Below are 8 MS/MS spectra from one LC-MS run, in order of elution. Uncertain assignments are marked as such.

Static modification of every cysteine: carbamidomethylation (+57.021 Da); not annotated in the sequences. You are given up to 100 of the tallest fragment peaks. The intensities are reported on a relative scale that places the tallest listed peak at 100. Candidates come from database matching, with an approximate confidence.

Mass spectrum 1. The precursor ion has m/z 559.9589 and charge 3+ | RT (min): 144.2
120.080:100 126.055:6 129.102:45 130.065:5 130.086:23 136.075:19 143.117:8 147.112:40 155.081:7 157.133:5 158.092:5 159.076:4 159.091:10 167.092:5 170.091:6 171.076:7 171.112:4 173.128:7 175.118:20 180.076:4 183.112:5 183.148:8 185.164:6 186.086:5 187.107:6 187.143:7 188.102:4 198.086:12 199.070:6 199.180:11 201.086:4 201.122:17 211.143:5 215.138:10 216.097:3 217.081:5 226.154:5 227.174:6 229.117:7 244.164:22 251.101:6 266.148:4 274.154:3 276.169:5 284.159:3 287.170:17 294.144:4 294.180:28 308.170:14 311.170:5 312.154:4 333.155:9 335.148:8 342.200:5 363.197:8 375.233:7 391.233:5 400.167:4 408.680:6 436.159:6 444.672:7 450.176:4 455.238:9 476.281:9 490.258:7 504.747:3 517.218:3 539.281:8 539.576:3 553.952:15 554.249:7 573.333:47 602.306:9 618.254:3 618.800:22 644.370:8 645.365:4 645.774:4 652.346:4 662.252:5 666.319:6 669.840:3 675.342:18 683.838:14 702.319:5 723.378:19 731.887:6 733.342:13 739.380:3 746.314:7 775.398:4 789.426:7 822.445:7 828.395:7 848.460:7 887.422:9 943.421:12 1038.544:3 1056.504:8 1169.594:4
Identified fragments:
120.080 imm(F)
129.102 y1-H2O
147.112 y1
294.180 y2
130.086 y1-NH3
618.800 y10++
675.342 y11++
553.952 parent-H2O+++
683.838 b12-H2O++
198.086 b2-H2O
159.091 imm(W)
539.281 b5-H2O
666.319 y5
731.887 y12++
199.070 b2-NH3
311.170 b3-H2O
276.169 y2-H2O
342.200 LLD internal
312.154 b3-NH3
188.102 a2
775.398 y13++
216.097 b2
504.747 y8++
Rank 1: QSLLDLARDWGEFK, firm
Chemical formula: C76H116N20O23; Calculated monoisotopic mass: 1676.8522 Da; Observed mass: 1676.855 Da

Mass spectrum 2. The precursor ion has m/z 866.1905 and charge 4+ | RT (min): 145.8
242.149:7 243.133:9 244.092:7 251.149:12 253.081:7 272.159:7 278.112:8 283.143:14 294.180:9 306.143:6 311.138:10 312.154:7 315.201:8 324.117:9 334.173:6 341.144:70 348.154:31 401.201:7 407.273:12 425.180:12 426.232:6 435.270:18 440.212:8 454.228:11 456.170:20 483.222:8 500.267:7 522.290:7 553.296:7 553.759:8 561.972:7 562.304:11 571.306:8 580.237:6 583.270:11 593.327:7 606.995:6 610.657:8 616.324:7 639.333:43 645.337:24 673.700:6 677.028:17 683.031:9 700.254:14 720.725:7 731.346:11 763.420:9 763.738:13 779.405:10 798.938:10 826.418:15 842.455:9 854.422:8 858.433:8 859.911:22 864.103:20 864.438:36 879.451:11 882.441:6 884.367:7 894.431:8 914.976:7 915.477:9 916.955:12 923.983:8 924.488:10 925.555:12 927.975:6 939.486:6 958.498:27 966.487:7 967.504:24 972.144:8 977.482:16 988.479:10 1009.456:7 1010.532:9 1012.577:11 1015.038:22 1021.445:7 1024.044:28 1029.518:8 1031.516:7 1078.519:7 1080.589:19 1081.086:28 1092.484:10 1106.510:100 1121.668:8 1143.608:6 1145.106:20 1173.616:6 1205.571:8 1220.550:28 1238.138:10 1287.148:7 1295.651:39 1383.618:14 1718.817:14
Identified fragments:
341.144 DPQ internal
1295.651 b23++
864.438 b23+++ isotope
1081.086 b19++ isotope
1024.044 b18++
958.498 b17-H2O++
967.504 b17++
645.337 b17+++
1015.038 b18-H2O++
1145.106 b20++
456.170 DPQD internal
864.103 b23+++
1080.589 b19++
435.270 b4
977.482 b26+++
763.738 b20+++
407.273 a4
454.228 PQDI internal
583.270 PQDIE internal
562.304 b15+++ isotope
798.938 b14++
1238.138 b22++
924.488 b16++ isotope
915.477 b16-NH3++
763.420 b13++
842.455 b15++
683.031 b18+++
923.983 b16++
854.422 y8-H2O
561.972 b15+++
914.976 b16-H2O++
616.324 b16+++
720.725 b19+++
401.201 y4-H2O
1287.148 b23-NH3++
272.159 y3-H2O
1173.616 b21++
Rank 1: LLAHPLQRPFQSHASYSLLEGEDPQDIEATV, good
Chemical formula: C154H237N41O50; Calculated monoisotopic mass: 3460.7263 Da; Observed mass: 3460.733 Da

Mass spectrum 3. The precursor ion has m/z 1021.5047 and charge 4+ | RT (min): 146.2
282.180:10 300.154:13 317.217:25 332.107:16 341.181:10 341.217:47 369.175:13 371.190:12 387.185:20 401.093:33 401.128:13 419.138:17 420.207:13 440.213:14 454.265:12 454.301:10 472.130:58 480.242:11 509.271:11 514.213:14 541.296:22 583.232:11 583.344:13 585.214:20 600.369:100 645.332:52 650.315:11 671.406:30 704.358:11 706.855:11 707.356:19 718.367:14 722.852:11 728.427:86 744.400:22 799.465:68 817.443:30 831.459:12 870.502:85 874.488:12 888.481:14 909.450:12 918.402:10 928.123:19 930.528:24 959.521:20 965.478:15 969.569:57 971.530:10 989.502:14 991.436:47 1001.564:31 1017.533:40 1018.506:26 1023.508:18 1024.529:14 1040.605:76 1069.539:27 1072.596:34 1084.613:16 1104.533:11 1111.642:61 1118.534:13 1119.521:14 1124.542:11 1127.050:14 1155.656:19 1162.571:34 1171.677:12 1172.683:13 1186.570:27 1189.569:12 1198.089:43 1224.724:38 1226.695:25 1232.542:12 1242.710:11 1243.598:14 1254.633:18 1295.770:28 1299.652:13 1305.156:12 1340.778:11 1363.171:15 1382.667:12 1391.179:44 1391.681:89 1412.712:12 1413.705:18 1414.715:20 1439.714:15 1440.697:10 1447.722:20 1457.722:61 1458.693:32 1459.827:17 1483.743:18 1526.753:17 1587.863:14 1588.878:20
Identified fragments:
1391.681 y26++ isotope
991.436 y9
1391.179 y26++
1198.089 y22++
1162.571 y21++
1069.539 y19++
1447.722 y27++
1254.633 y23++
1526.753 y29++
419.138 b4
332.107 b3
965.478 y27+++
1127.050 y20++
514.213 b5-H2O
1119.521 y10
401.128 b4-H2O
420.207 y4
1305.156 y24++
1382.667 y26-NH3++
650.315 y6
722.852 y13++
918.402 b9
Rank 1: TDDSLSLDALSALGDTLAADTPRPELPEVKPEDMVSEGK, good
Chemical formula: C173H284N44O67S; Calculated monoisotopic mass: 4081.9889 Da; Observed mass: 4081.990 Da

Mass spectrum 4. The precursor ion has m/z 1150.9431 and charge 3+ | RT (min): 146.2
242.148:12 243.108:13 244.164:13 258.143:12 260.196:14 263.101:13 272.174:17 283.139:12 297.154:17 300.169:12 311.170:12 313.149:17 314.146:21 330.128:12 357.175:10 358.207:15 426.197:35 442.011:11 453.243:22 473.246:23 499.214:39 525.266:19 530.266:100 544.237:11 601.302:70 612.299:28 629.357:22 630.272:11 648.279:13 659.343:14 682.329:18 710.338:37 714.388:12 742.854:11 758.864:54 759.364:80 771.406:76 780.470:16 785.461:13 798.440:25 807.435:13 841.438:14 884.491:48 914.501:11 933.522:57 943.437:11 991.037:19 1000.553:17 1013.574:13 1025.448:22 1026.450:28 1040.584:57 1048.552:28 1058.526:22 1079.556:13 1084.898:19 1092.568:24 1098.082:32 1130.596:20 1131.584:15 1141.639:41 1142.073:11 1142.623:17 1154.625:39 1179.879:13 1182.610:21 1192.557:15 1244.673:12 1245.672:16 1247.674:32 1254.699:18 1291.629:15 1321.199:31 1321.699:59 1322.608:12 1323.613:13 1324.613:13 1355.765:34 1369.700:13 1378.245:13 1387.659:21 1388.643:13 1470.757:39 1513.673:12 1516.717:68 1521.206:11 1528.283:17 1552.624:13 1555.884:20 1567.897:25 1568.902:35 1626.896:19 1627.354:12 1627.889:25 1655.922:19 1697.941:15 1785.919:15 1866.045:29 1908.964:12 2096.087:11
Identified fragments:
1321.699 y25++ isotope
933.522 y19++
1141.639 y11
1154.625 y23++
499.214 PTNGE internal
1470.757 b13
1355.765 y13
1247.674 y24++
1098.082 y22++
1321.199 y25++
1866.045 y19
612.299 PTNGEL internal
1048.552 y21++
1627.889 y16 isotope
629.357 y7
1555.884 y15
991.037 y20++
1626.896 y16
1084.898 y31+++
1254.699 y12
313.149 PTN internal
1697.941 y17
260.196 y2
785.461 y8
1013.574 y10
330.128 VDD internal
258.143 y6-NH3++
311.170 PAAA internal
914.501 y9
2096.087 b20
357.175 QVE internal
Rank 1: VVPTNGELFWLVDDPAAASLTIQVERPGSGAKL, firm
Chemical formula: C156H248N40O48; Calculated monoisotopic mass: 3449.8195 Da; Observed mass: 3449.807 Da

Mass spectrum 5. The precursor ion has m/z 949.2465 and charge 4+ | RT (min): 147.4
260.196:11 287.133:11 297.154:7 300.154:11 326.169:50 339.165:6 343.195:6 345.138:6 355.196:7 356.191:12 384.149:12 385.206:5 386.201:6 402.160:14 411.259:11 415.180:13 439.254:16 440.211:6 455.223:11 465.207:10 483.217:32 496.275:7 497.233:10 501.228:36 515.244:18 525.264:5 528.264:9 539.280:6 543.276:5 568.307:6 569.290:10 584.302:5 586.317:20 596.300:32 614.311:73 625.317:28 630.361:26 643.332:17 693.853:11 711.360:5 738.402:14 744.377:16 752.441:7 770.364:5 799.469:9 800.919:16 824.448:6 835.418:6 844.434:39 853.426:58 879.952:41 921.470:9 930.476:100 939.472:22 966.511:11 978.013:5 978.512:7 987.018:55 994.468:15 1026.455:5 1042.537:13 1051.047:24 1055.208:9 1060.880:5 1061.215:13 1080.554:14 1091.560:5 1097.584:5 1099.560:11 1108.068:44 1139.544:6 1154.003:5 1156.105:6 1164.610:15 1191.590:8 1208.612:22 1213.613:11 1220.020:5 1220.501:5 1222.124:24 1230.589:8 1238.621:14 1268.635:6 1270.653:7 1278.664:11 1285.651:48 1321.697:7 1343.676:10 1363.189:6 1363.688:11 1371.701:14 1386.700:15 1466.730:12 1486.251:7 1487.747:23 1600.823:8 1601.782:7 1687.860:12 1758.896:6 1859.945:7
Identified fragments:
930.476 y17++
614.311 b7
987.018 y18++
326.169 DIP internal
1285.651 y11
1108.068 y20++
879.952 y16++
844.434 y15++
501.228 b6
483.217 b6-H2O
596.300 b7-H2O
625.317 PLDIGE internal
630.361 y5
1051.047 y19++
1222.124 y22++
1487.747 y13
939.472 b10
586.317 a7
643.332 y11++
439.254 DIPL internal
744.377 y13++
800.919 y14++
1386.700 y12
1164.610 y21++
1371.701 y25++
1238.621 b13
1061.215 y29+++ isotope
1042.537 y19-NH3++
415.180 DIGE internal
1466.730 b15
1687.860 y15
356.191 LNQ internal
1213.613 y22-NH3++
693.853 y12++
1099.560 y20-NH3++
1363.688 y25-NH3++ isotope
260.196 y2
1278.664 y23++
300.154 ADI internal
287.133 GSAA internal
921.470 b10-H2O
1600.823 y14
1859.945 y17
496.275 PLDIG internal
978.512 y18-NH3++
297.154 b4-H2O
824.448 b9
1268.635 y11-NH3
345.138 SAAD internal
386.201 b5
1156.105 y21-NH3++
1758.896 y16
343.195 QLT internal
1363.189 y25-NH3++
711.360 b8
1060.880 y29+++
978.013 y18-H2O++
1091.560 b12-H2O
Rank 1: VGSAADIPLDIGELDLNQLTASLTTPSGREEPCLLK, firm
Chemical formula: C163H273N43O58S; Calculated monoisotopic mass: 3792.9455 Da; Observed mass: 3792.957 Da

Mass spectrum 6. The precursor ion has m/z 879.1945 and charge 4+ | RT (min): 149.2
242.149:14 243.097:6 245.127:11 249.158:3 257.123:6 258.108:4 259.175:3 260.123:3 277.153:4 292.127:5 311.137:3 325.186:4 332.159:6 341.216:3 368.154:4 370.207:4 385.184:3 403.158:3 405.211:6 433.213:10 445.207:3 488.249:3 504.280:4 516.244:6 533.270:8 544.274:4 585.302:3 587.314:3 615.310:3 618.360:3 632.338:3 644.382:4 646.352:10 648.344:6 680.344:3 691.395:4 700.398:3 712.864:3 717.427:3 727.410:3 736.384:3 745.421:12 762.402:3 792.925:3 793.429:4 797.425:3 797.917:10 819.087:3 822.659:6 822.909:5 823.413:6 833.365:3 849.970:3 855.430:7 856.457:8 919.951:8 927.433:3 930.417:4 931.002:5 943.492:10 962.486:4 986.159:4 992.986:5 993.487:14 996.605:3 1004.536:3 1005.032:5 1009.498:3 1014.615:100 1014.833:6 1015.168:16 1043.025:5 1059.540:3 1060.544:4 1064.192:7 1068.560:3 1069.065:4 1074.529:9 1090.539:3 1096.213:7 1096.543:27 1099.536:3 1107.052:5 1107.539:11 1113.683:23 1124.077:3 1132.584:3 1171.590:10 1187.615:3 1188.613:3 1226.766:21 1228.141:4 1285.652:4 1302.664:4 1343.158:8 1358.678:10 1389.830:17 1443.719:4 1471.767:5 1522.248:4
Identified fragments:
1015.168 y28+++ isotope
433.213 y4
1096.213 y30+++
1014.833 y28+++
992.986 y18++
1107.052 y20++
1285.652 b23-H2O++
325.186 b3
797.425 y15++
Rank 1: NLPFSATVDDLKEVFEDAVEVRLPPGQNGSNR, tentative
Observed mass: 3512.749 Da

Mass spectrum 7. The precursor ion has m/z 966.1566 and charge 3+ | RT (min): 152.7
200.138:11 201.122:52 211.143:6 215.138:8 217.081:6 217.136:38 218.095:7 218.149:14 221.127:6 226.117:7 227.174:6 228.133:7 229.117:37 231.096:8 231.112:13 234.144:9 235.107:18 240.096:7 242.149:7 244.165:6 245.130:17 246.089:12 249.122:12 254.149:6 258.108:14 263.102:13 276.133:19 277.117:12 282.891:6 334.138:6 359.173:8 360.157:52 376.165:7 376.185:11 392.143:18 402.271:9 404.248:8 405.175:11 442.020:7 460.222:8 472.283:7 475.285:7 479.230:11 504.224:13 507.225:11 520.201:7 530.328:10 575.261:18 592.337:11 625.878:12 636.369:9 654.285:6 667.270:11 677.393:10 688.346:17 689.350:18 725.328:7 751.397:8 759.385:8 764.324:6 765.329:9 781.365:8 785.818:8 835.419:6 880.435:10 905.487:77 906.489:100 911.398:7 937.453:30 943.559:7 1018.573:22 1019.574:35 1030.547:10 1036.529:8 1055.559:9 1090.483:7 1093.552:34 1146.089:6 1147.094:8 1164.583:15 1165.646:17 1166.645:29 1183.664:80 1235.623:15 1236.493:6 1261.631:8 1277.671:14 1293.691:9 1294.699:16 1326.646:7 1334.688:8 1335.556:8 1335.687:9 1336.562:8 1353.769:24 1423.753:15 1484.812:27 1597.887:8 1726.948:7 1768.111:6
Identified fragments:
1183.664 y10
201.122 a2
229.117 b2
1166.645 y10-NH3
1484.812 y13
1353.769 y12
1165.646 y10-H2O
592.337 y10++
376.185 b3
677.393 y12++
1597.887 y14
334.138 DAF internal
1146.089 y20++
Rank 1: DLFTETMDAFQIMGIPEEERIGLLK, good
Chemical formula: C129H206N30O41S2; Calculated monoisotopic mass: 2895.4398 Da; Observed mass: 2895.448 Da
Further peaks fit a co-eluting peptide: NMITGTSQADCGVLIVAAGVGEFEAGISK (3+), giving y2 234.144, b2 246.089, b3 359.173, y4 404.248, b4 460.222, y5 475.285, y7 751.397, y8 880.435, y10 1036.529, y11 1093.552, y12 1164.583, y13 1235.623, b12 1236.493, y14 1334.688, b13 1335.556

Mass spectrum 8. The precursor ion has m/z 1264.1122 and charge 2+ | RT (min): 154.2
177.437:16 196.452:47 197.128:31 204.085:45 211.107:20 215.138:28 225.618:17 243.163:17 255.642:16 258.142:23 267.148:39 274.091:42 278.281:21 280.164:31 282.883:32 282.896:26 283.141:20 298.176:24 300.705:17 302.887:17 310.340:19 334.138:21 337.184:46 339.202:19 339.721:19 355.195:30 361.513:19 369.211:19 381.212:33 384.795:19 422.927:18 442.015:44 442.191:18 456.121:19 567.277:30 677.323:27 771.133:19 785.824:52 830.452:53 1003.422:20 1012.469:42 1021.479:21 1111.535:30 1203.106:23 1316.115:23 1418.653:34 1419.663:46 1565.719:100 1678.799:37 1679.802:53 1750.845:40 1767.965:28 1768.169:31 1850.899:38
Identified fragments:
1565.719 y14
1679.802 y15 isotope
1419.663 y13 isotope
1012.469 y9
267.148 a2
1850.899 y17
1678.799 y15
1418.653 y13
381.212 y3
280.164 PVT-H2O internal
355.195 GPVT internal
567.277 y5
1111.535 y10
677.323 b6
298.176 PVT internal
334.138 FEG internal
369.211 PVTA internal
Rank 1: FFEGPVTAIFSGYVNSMLGEYAK, good
Chemical formula: C119H171N25O34S; Calculated monoisotopic mass: 2526.2141 Da; Observed mass: 2526.210 Da

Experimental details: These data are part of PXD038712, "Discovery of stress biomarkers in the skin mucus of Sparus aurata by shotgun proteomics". Organism(s): Sparus aurata. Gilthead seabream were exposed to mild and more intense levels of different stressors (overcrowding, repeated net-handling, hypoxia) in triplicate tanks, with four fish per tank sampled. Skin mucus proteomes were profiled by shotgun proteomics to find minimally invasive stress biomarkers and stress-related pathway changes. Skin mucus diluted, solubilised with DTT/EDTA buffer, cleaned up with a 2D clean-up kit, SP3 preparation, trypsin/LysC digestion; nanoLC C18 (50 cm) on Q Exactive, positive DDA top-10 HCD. Experimental condition: material: skin mucus; treatment: hypoxia. The enzyme used for digestion was trypsin. Instrument used: Q Exactive.